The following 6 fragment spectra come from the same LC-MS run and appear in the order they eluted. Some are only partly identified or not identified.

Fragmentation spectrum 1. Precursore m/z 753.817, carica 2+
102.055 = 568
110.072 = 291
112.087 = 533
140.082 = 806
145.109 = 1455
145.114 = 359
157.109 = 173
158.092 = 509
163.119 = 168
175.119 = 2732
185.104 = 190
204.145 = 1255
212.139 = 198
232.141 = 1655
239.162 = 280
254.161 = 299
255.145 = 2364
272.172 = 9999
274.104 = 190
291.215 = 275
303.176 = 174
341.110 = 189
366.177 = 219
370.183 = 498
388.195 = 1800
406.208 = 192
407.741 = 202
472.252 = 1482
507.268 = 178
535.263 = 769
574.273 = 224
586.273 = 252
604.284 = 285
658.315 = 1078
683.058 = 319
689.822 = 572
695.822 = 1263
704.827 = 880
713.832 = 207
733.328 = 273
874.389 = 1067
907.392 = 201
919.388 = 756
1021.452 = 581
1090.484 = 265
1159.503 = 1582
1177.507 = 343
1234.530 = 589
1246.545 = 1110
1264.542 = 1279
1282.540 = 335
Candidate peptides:
* (+144.10)-SSSFS(+79.97)Q(+0.98)GEAEPR (likely, 70%)
Neutral mass: 1505.619 Da
Fragment assignments:
272.172,y2
175.119,y1
255.145,y2-NH3
388.195,b3-H2O
232.141,b1
472.252,y4
145.109,whole tag
204.145,a1
658.315,y6
704.827,precursor-H3PO4 2+
535.263,b4-H2O
1234.530,b11-H3PO4
102.055,imm E
112.087,imm R-NH3
158.092,y1-NH3
1177.507,y11-H3PO4
254.161,y2-H2O
1090.484,y10-H3PO4
406.208,b3
157.109,y1-H2O

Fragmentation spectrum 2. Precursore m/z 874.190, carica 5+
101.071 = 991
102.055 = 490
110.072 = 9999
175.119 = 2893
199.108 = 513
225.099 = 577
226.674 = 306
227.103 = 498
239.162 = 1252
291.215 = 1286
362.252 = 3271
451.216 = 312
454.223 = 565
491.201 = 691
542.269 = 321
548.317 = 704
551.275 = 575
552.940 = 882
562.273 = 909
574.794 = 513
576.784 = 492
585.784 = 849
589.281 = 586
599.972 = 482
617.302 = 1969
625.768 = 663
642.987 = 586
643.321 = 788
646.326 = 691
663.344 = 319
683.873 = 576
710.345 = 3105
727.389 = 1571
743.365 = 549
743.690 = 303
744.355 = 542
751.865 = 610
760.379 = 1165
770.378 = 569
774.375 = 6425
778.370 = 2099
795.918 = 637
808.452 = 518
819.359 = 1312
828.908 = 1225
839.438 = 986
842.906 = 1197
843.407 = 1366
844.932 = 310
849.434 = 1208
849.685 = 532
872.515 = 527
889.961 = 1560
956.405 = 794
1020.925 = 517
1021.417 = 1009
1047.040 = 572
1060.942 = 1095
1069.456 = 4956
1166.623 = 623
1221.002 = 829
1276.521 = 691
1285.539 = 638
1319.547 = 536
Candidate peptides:
* (+144.10)-GSSTSVDNRELEQHIQTSDPENFQSEERSDSDVNNDR picked at isotope +1 (possible, 55%)
* (+144.10)-GSSTSVDNRELEQHIQ(+0.98)TSDPENFQSEERSDSDVNNDR (unlikely, 35%)
Either deamidation, or the instrument picked a heavier isotope.
Neutral mass: 4365.914 Da (M+1 peak)
Fragment assignments for the leading candidate:
110.072,imm H
774.375,b13 2+
1069.456,y18 2+
710.345,b12 2+
175.119,y1
778.370,b7
617.302,y5
843.407,b14 2+ isotope
819.359,y7
842.906,b14 2+
1060.942,y18-NH3 2+
1021.417,y9
101.071,imm Q
562.273,b14 3+
1221.002,y21 2+
956.405,y16 2+
1276.521,y22-NH3 2+
589.281,b10 2+
1020.925,y17 2+
199.108,int(PE-CO)
227.103,int(PE)
102.055,imm E
599.972,b15 3+
663.344,b6
743.690,b19 3+

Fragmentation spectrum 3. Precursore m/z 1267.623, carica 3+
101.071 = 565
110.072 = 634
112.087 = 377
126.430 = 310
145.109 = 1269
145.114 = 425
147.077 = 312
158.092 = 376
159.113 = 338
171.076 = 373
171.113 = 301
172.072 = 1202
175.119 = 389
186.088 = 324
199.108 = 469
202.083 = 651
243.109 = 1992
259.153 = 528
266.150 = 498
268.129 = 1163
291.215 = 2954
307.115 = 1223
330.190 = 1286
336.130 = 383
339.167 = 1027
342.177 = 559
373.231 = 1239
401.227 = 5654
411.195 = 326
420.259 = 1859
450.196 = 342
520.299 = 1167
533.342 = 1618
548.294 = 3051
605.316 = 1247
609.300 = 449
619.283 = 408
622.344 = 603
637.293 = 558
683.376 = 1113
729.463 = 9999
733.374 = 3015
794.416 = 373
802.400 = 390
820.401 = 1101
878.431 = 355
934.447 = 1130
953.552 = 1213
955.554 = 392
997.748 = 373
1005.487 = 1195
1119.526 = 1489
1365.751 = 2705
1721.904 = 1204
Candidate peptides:
* (+144.10)-NAAFGQSGGANSDSNSVGNAQPTSAPSVESHPVLEK(+144.10) picked at isotope +1 (likely, 75%)
* (+144.10)-NAAFGQSGGANSDSN(+0.98)SVGNAQPTSAPSVESHPVLEK(+144.10) (unlikely, 5%)
* (+144.10)-NAAFGQSGGANSDSNSVGN(+0.98)AQPTSAPSVESHPVLEK(+144.10) (unlikely, 5%)
Either deamidation, or the instrument picked a heavier isotope.
Neutral mass: 3799.847 Da (M+1 peak)
Fragment assignments for the leading candidate:
729.463,y5
401.227,b3
548.294,b4
733.374,b6
291.215,y1
1365.751,y11
243.109,int(GAN)
420.259,y2
533.342,y3
1119.526,b11
330.190,b2
145.109,whole tag
605.316,b5
373.231,a3
953.552,y7
1721.904,y15
172.072,int(GN)
1005.487,b10
520.299,a4
934.447,b9
683.376,y11 2+
820.401,b7
202.083,int(NS)
110.072,imm H
101.071,imm Q
342.177,int(VGNA)
637.293,int(PSVESH)
259.153,b1
199.108,int(PT)
802.400,b7-H2O
158.092,int(GQ-CO)
411.195,int(NAQP)
186.088,int(GQ)
171.113,int(PT-CO)

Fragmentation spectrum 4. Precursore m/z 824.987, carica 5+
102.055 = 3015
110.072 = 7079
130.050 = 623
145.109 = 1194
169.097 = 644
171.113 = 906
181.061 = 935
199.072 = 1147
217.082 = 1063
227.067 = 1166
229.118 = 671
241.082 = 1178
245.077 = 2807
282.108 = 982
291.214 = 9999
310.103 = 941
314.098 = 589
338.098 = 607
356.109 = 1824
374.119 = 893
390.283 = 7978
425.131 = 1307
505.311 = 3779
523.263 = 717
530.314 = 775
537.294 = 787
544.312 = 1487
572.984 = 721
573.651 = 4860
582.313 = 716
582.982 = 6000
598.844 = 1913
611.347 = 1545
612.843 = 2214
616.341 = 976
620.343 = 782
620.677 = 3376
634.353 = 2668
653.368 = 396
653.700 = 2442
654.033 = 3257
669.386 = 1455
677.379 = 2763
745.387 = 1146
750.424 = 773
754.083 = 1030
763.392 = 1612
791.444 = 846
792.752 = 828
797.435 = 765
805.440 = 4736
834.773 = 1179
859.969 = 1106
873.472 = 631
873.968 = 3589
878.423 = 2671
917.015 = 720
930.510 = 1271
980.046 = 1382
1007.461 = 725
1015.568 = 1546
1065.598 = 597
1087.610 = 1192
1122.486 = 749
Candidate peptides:
* (+144.10)-LK(+144.10)C(+57.02)GSGPVHISGQHLVAVEEDAES(+79.97)EDEDEEDVK(+144.10) picked at isotope +1 (confident, 99%)
PTMs: an iTRAQ 4-plex tag on the N-terminus, an iTRAQ 4-plex tag on K2, carbamidomethylation on C3, phosphorylation on S24 and an iTRAQ 4-plex tag on K33
Neutral mass: 4119.899 Da (M+1 peak)
Fragment assignments:
291.214,y1
390.283,y2
110.072,imm H
582.982,b14 3+
805.440,b13 2+
505.311,y3
873.968,b14 2+
620.677,b15 3+
654.033,b16 3+ isotope
102.055,imm E
245.077,int(ED)
677.379,b17 3+
878.423,y6
634.353,y4
653.700,b16 3+
612.843,b9 2+
356.109,int(EED-H2O)
763.392,y5
1015.568,b17 2+
544.312,b8 2+
669.386,b10 2+
980.046,b16 2+
930.510,b15 2+
145.109,whole tag
1087.610,b8
834.773,b21 3+
227.067,int(ED-H2O)
745.387,y5-H2O
217.082,int(ED-CO)
616.341,y4-H2O
171.113,int(VA)
374.119,int(EED)
537.294,b13 3+
1122.486,y8
1007.461,y7
229.118,int(VE)

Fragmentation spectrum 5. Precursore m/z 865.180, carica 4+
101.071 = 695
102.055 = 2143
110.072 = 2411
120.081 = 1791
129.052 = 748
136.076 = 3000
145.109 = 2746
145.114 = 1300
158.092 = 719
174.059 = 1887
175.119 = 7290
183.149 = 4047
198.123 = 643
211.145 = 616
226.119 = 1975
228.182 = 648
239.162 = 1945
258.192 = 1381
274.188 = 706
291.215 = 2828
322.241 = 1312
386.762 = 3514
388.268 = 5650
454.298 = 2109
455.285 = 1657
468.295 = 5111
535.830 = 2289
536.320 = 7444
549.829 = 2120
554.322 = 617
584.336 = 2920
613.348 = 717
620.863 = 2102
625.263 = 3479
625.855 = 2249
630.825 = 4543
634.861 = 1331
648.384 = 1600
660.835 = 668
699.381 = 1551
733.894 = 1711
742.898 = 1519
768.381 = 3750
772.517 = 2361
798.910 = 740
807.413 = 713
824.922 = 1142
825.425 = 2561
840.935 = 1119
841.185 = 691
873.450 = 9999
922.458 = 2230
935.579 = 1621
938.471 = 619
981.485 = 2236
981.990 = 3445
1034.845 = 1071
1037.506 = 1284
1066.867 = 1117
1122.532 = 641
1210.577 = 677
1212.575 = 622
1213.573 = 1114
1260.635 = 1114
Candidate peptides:
* (+144.10)-LLK(+144.10)EYYS(+79.97)TESEPLTNGGQRPSSDTFLR picked at isotope +1 (probable, 85%)
* (+144.10)-LLK(+144.10)EYYST(+79.97)ESEPLTNGGQRPSSDTFLR picked at isotope +1 (unlikely, 10%)
Too few site-determining ions to place the modification firmly.
PTMs: an iTRAQ 4-plex tag on the N-terminus, an iTRAQ 4-plex tag on K3 and phosphorylation on S7
Neutral mass: 3456.691 Da (M+1 peak)
Fragment assignments for the leading candidate:
873.450,y16 2+
536.320,y4
175.119,y1
468.295,b5 2+
183.149,int(PL-CO)
768.381,y14 2+
386.762,b4 2+
981.990,y18 2+ isotope
136.076,imm Y
584.336,b7-H3PO4 2+
145.109,whole tag
825.425,y15 2+ isotope
772.517,b4
981.485,y18 2+
922.458,y8
102.055,imm E
549.829,b6 2+
120.081,imm F
935.579,b5
699.381,b9-H3PO4 2+
742.898,b10-H3PO4 2+
258.192,b1
634.861,b8-H3PO4 2+
322.241,b3 2+
1037.506,y19-NH3 2+
824.922,y15 2+
158.092,y1-NH3
101.071,imm Q
660.835,y12 2+
1212.575,y22-H3PO4 2+
211.145,int(PL)

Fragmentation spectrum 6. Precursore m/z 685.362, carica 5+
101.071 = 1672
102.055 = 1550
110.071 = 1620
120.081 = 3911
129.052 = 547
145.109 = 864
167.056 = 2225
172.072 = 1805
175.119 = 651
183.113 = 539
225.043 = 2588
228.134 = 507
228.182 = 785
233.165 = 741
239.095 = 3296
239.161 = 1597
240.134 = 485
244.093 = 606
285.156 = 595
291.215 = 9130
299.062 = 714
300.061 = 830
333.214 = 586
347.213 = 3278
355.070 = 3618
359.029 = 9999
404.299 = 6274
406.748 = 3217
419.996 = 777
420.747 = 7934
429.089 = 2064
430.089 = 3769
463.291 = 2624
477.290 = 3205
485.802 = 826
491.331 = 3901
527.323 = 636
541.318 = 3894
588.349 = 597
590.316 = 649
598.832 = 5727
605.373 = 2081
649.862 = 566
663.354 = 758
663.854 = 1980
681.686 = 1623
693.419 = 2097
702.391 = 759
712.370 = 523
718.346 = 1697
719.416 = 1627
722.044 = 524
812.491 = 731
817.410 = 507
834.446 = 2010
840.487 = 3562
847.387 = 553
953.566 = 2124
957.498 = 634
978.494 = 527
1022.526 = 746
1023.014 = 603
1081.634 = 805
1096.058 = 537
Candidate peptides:
* (+144.10)-K(+144.10)FEFIQDESGGDK(+144.10)EFLGNLDNNSLK(+144.10) picked at isotope +2 (probable, 90%)
* (+144.10)-K(+144.10)FEFIQDESGGDK(+144.10)EFLGN(+0.98)LDNNSLK(+144.10) picked at isotope +1 (unlikely, 5%)
Either deamidation, or the instrument picked a heavier isotope.
PTMs: an iTRAQ 4-plex tag on the N-terminus, an iTRAQ 4-plex tag on K1, an iTRAQ 4-plex tag on K13 and an iTRAQ 4-plex tag on K25
Neutral mass: 3421.774 Da (M+2 peak)
Fragment assignments for the leading candidate:
291.215,y1
420.747,b4 2+
404.299,y2
598.832,b7 2+
120.081,imm F
491.331,y3
541.318,b6 2+
840.487,b4
347.213,b3 2+
477.290,b5 2+
953.566,b5
693.419,b3
605.373,y4
834.446,y6
663.854,b8 2+ isotope
172.072,int(GN)
101.071,imm Q
719.416,y5
681.686,b14 3+
102.055,imm E
145.109,whole tag
1081.634,b6
702.391,y5-NH3
663.354,b8 2+
812.491,a4
590.316,b7-NH3 2+
957.498,b13 2+
244.093,int(QD)
588.349,y4-NH3
285.156,int(LGN)
228.134,int(NL)

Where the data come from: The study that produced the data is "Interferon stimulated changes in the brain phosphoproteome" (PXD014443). Species: Mus musculus. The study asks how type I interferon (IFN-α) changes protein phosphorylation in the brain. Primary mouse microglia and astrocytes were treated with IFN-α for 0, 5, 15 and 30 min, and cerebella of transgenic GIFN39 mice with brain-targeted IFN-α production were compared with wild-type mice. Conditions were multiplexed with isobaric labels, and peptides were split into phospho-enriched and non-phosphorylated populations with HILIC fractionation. Sample conditions: material: primary astrocytes; extract: singly phosphorylated peptides; fraction: 2. Proteins were digested with trypsin. What were the spectra measured on? Q Exactive.